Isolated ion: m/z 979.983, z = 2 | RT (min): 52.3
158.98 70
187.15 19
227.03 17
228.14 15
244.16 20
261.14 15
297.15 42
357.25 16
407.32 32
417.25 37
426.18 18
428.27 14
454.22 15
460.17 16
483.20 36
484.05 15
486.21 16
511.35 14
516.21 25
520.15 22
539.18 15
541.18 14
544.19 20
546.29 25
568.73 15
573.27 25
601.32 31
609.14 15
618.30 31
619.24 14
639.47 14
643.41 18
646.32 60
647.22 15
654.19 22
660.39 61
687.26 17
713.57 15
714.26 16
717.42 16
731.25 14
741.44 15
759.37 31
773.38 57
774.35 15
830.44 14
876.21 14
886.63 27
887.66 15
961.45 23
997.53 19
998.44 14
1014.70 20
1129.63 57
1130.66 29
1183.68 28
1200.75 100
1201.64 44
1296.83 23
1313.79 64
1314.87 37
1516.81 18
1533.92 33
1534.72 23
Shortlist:
1. D(-h2o)AAWGYIADQILNENGVK (60%)
Interpreted peaks: y11 (1200.75) | imm. W (158.98) | y12 (1313.79) | y6 (660.39) | b6 (646.32) | y7 (773.38) | y10 (1129.63) | y11 isotope (1201.64) | y4 (417.25) | y12 isotope (1314.87) | b5 (483.20) | y14 (1533.92) | a6 (618.30) | b7 (759.37) | y10 isotope (1130.66) | y11-17 (1183.68) | y8 (886.63) | y5 (546.29) | y9 (1014.70) | y9-17 (997.53) | y14-17 (1516.81) | y6-17 (643.41) | b4 (426.18) | y7 isotope (774.35) | b5 isotope (484.05) | b7-18 (741.44) | y8 isotope (887.66) | b6 isotope (647.22) | b8 (830.44) | y9-17 isotope (998.44)

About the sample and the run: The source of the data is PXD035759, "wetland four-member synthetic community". Digestion was done with trypsin. Measured on LTQ Orbitrap Elite (HCD). Fragment masses are of low resolution, good to about 0.5 m/z.